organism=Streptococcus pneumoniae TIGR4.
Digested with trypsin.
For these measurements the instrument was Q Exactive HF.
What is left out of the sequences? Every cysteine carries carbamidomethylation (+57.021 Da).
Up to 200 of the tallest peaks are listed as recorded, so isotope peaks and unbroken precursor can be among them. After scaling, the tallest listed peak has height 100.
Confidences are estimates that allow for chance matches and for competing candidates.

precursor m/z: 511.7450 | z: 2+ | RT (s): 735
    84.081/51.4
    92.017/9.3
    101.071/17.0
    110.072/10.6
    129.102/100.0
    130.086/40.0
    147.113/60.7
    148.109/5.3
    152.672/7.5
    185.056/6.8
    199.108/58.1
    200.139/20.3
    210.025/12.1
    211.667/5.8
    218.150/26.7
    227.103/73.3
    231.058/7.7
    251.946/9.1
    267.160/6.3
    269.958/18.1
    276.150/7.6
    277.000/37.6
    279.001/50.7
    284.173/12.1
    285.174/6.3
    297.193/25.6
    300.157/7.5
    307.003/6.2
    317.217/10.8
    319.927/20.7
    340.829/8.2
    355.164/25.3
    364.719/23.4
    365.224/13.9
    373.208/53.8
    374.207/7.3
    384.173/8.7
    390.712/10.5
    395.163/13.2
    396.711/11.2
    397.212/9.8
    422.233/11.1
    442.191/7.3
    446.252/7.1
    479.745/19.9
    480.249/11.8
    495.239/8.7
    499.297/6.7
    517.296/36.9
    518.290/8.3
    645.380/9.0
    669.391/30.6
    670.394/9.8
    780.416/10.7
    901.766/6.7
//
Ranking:
1. DDM[+15.9949]KAEVAK	99%
Modifications: oxidation on M3; Chemical formula: C41H71N11O17S; Monoisotopic mass: 1021.4750 Da; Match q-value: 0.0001; Protein match: PTS system sucrose-specific EIIBCA component (SP_1722, A0A0H2UR65); Location: 88-96; Organism: Streptococcus pneumoniae; Order not fixed by the main ion series: none
Fragment ions:
147.11: y1
218.15: y2
317.22: y3
446.25: y4
517.30: y5
645.38: y6
396.71: y7++
231.06: b2
129.10: y1-H2O
130.09: y1-NH3
200.14: y2-H2O
364.72: y7-CH4SO++
442.19: b4-CH4SO
479.75: p-CH4SO++
84.08: imm(K-NH3)
397.21: y7++ isotope
480.25: p-CH4SO++ isotope